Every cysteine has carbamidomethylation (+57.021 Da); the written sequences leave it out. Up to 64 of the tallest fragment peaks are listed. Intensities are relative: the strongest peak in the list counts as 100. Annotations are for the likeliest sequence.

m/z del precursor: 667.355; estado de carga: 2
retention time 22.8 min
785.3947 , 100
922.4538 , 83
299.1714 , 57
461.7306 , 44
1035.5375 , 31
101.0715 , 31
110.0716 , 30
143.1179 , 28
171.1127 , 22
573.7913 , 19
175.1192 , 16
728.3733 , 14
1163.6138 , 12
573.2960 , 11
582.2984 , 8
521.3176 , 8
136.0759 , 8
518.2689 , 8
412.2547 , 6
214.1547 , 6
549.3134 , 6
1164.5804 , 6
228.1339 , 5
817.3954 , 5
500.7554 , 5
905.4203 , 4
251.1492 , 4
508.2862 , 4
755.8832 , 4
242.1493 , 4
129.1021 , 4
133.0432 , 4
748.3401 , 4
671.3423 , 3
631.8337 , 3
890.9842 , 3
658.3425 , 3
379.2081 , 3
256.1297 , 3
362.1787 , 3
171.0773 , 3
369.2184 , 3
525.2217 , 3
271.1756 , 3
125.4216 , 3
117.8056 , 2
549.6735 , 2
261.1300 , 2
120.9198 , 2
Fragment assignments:
175.1192 → y1
508.2862 → y4
728.3733 → y6
785.3947 → y7
922.4538 → y8
461.7306 → y8++
1035.5375 → y9
518.2689 → y9++
582.2984 → y10++
631.8337 → y11++
171.1127 → b2
299.1714 → b3
412.2547 → b4
549.3134 → b5
905.4203 → y8-NH3
573.7913 → y10-NH3++
143.1179 → a2
271.1756 → a3
521.3176 → a5
658.3425 → prec-H2O++
214.1547 → internal QL-CO
228.1339 → internal VQ
242.1493 → internal QL
251.1492 → internal LH
379.2081 → internal QLH
101.0715 → imm(Q)
110.0716 → imm(H)
136.0759 → imm(Y)
Candidates, best first:
* AVQLHGGYGYIR, very strong
Molecular formula: C61H92N18O16
Calculated monoisotopic mass: 1332.6939 Da
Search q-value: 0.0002
Taxon: Anaerostipes caccae
Observed mass: 1332.695 Da
Stretches of unproven order: G7-Y8, G9-I11

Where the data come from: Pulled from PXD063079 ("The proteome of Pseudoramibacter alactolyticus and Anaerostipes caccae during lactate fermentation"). Species listed for the study: Anaerostipes caccae and Pseudoramibacter alactolyticus. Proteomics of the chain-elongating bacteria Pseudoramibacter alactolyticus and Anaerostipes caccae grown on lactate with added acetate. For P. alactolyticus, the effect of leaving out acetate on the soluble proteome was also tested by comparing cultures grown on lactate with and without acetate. Recorded for this sample: material: cells; time: mid-exponential phase. The peptides result from digestion with trypsin. Note that the data were acquired on Q Exactive with HCD fragmentation.